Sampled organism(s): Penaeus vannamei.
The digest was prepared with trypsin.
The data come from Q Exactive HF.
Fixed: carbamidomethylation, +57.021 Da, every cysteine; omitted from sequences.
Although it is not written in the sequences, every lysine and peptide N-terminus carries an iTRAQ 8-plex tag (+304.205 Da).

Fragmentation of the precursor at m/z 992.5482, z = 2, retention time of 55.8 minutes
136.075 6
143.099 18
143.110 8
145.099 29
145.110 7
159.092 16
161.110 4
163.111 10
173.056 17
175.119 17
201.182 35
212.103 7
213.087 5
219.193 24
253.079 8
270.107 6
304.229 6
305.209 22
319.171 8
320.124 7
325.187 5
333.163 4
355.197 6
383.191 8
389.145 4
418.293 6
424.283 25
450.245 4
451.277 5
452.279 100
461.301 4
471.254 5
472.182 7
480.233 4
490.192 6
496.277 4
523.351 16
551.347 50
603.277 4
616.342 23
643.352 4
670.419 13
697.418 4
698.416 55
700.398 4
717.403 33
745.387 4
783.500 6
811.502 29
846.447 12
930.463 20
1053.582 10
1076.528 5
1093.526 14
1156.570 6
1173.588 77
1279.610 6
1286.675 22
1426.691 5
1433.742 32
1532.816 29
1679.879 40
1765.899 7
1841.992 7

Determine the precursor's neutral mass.
1983.082 Da = 2 × (m/z − 1.00728).

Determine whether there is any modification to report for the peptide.
No modification to report.

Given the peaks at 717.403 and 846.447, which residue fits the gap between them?
A gap of 129.044 fits glutamate (E), residue mass 129.043.

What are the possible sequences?
FVFLPTEEGPLGFAR (confidence 99%)

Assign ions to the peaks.
175.119  y1+
325.187  int(GPLG)
424.283  a1+
450.245  y4+
452.279  b1+
523.351  a2+
551.347  b2+
643.352  y6-NH3+
670.419  a3+
698.416  b3+
717.403  y7+
811.502  b4+
846.447  y8+
1076.528  y10+
1156.570  y11-NH3+
1173.588  y11+
1286.675  y12+
1433.742  y13+
1532.816  y14+

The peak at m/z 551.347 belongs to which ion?
m/z: 551.347 | Ion: b2+ | Description: the first 2 residues (FV), charge 1+

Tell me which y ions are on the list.
y1, y4, y7, y8, y10, y11, y12, y13 and y14.

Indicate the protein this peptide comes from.
Serine proteinase inhibitor (SERPIN, R4N7H8), residues 257 to 271; it is shared, with other genes numbering 1.

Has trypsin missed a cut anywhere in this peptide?
No missed sites.